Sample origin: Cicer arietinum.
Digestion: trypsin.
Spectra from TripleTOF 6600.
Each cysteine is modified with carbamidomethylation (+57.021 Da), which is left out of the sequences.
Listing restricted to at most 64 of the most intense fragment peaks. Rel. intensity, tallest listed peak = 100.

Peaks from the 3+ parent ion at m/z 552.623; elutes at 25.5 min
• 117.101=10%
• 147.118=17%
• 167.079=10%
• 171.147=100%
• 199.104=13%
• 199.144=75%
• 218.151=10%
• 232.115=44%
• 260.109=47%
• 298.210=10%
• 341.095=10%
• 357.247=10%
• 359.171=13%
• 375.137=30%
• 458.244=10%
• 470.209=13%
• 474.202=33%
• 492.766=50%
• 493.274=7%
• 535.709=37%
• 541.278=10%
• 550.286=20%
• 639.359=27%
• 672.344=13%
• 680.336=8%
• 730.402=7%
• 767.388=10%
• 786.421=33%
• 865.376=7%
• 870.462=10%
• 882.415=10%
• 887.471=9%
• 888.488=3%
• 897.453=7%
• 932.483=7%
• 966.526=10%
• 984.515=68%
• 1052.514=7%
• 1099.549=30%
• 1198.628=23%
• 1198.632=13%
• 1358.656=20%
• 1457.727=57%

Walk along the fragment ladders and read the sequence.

The precursor m/z of 552.623 at charge 3+ translates to a neutral mass of 1654.847 Da.

y ladder (C-terminus first), start = water + proton (19.018):
y2 218.151: +199.133 = perhaps A + K (order unknown)
y? 639.359: +421.208 = an open gap
y? 786.421: +147.062 = F
y? 887.471: +101.050 = T
y? 984.515: +97.044 = P
y? 1099.549: +115.034 = D
y? 1198.628: +99.079 = V
y? 1358.656: +160.028 = C(+57.02)
y? 1457.727: +99.071 = V
From the end of the y ladder to the whole peptide (MH+): 198.13 = tentatively V + V

b series, read from the N-terminus, starting from a proton (1.007):
b2 199.144: +198.137 = tentatively V + V
b3 298.210: +99.066 = V
b4 458.244: +160.034 = C(+57.02)
b6 672.344: +214.100 = perhaps D + V (order unknown)

Putting the steps together: [198.137 Da]VCVDPTF[421.208 Da][199.133 Da]. This is not a full sequence.

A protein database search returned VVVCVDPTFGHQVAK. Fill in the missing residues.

VV weighs 198.137, for the gap of 198.137.
GHQV weighs 421.207, for the gap of 421.208.
AK weighs 199.132, for the gap of 199.133.
Calculated mass 1654.850 Da; observed 1654.847 Da.

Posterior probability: 0.99
Matched peaks:
171.15  a2
199.14  b2
984.52  y9
1457.73  y13
492.77  y9++
260.11  int. VC
474.20  int. VCVD
786.42  y7
375.14  int. CVD
1099.55  y10
639.36  y6
1198.63  y11
550.29  y10++
1358.66  y12
672.34  b6
298.21  b3
218.15  y2
458.24  b4
541.28  y10-H2O++
870.46  y8-NH3
966.53  y9-H2O
887.47  y8